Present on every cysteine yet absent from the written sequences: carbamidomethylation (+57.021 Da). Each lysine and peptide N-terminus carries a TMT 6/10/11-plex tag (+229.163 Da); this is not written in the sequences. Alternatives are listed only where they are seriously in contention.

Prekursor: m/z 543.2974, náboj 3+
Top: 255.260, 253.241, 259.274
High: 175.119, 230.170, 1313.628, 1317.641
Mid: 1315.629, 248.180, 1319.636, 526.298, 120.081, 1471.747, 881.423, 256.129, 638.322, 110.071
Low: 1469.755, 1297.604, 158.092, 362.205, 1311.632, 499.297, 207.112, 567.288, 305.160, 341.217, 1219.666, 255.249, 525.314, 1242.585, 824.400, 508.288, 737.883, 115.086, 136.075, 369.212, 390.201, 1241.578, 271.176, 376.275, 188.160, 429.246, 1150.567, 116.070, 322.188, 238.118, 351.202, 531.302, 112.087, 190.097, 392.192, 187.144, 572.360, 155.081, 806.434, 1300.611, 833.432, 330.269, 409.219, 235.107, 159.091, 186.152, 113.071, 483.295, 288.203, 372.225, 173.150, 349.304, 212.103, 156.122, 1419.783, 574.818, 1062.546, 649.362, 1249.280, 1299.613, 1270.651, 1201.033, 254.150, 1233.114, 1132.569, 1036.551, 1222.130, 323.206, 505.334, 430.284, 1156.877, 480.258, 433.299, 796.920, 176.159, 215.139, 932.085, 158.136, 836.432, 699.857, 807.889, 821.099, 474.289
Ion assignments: {"175.119": "y1", "322.188": "y2", "409.219": "y3", "480.258": "y4", "567.288": "y5", "638.322": "y6", "824.400": "y7", "881.423": "y8", "390.201": "b1", "531.302": "b5^2+", "574.818": "b6^2+", "1219.666": "b7", "158.092": "y1-NH3", "305.160": "y2-NH3", "392.192": "y3-NH3", "362.205": "a1", "112.087": "immonium R-NH3", "120.081": "immonium F", "159.091": "immonium W", "230.170": "whole tag"}
Assignment: CKGWASASFR
ID confidence: almost certain, 99%
Other contenders: none found
Modified residues: only the fixed ones; Elemental formula: C67[13C]8H116N18[15N]2O18S; Cleavages seen: 9 of 9; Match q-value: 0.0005; Order not fixed by the main ion series: none

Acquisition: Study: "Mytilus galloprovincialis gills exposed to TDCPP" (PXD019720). Sample from Mytilus galloprovincialis. Sample details: run type: fraction series; material: gills; mixed conditions: control, solvent control (acetone) and TDCPP 10 µg/L at 7 and 28 days; extract: high pH reversed-phase peptide fraction; fraction: fraction 8. Cleaved with trypsin. These spectra were measured on LTQ Orbitrap Elite.